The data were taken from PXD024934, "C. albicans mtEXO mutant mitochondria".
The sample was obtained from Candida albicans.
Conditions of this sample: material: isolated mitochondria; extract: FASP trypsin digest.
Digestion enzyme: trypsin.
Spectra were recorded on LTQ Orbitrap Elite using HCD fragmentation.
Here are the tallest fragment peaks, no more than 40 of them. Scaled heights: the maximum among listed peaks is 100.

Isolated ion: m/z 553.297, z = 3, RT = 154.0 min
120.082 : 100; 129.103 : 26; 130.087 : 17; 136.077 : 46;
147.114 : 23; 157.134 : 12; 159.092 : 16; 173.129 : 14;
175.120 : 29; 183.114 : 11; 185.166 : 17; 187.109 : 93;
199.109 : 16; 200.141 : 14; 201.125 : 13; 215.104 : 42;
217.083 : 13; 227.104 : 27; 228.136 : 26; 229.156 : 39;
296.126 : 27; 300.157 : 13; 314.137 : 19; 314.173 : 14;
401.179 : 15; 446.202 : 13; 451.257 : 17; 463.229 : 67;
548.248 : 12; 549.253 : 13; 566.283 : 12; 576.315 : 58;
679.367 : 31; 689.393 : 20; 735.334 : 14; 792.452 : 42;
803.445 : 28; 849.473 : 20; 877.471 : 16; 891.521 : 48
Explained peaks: 463.229 is y4, 576.315 is y5, 175.120 is y1, 803.445 is y7, 296.126 is internal PES-H2O, 689.393 is y6, 314.137 is internal PES, 217.083 is b2, 446.202 is y4-NH3
Rank 1: ESLPESVLNLLNSSR - probable
PTMs: none
Bonds covered: 6 of 14
Species: Candida albicans
Observed mass: 1656.869 Da